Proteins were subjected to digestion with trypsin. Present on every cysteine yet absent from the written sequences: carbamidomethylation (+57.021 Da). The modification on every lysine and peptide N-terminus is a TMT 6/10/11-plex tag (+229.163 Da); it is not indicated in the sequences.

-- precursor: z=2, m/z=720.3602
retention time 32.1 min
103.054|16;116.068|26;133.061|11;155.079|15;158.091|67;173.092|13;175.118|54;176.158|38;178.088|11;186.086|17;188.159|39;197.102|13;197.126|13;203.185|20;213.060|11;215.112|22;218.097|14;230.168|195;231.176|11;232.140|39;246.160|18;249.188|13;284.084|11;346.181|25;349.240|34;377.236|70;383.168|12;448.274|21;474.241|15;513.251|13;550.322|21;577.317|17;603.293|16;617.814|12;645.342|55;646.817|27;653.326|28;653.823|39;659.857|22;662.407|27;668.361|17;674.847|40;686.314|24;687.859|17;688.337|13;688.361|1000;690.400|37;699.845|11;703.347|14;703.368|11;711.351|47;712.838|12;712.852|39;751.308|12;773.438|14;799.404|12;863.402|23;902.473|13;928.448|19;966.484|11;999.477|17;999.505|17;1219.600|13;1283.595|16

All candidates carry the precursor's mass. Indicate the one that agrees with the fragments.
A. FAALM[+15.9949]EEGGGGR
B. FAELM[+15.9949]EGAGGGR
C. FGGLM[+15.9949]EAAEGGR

Option B. The matched b and y ions number 5 for A, 10 for B and 3 for C.

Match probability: 0.99
Assignments: precursor-CH4SO²⁺ 688.361; intact tag 230.168; b1 377.236; y1-NH3 158.091; y1 175.118; precursor-H2O²⁺ 711.351; y2 232.140; b4 690.400; a1 349.240; a4 662.407; y4 346.181; y9 863.402; y2-NH3 215.112; b2 448.274; y10-CH4SO 928.448; y11-CH4SO 999.477; b3 577.317; y6 474.241; b5-CH4SO 773.438; b6-CH4SO 902.473; y9-CH4SO 799.404; b6 966.484